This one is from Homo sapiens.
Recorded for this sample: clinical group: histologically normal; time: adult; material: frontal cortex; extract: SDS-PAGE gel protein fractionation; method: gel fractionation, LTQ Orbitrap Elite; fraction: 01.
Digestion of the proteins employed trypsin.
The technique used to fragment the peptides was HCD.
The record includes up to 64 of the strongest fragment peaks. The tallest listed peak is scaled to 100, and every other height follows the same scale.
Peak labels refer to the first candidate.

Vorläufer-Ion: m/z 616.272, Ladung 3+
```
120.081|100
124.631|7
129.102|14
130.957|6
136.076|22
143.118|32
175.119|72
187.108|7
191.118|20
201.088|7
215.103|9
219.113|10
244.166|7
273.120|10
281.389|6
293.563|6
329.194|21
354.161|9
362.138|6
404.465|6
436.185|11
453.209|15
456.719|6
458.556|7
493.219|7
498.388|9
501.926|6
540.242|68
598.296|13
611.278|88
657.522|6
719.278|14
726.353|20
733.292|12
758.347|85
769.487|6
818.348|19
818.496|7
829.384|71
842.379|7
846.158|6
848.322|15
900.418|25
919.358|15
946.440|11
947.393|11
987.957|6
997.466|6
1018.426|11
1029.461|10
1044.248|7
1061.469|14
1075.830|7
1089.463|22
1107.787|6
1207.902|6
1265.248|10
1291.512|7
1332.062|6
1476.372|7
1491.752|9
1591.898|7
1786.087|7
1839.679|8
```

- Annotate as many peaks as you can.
  y(1) +R = 175.119; y(3) +YD = 453.209; y(4) +S = 540.242; y(5) +A = 611.278; y(6) +F = 758.347; y(7) +A = 829.384; y(8) +A = 900.418; y(9) +E = 1029.461; b(2) +VD = 215.103; b(3) +M[Oxidation] = 362.138; b(7) = 818.348; b(8) +E = 947.393; b(9) +A = 1018.426; b(10) +A = 1089.463; y(2)-NH3 = 273.120; y(3)-NH3 = 436.185; a(2) = 187.108; a(10) = 1061.469; internal-AF-CO = 191.118; internal-EA = 201.088; internal-AF = 219.113; Imm-F = 120.081; Imm-Y = 136.076

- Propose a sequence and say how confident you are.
  1) VDM[Oxidation]RDGQEAAFASYDR [very strong]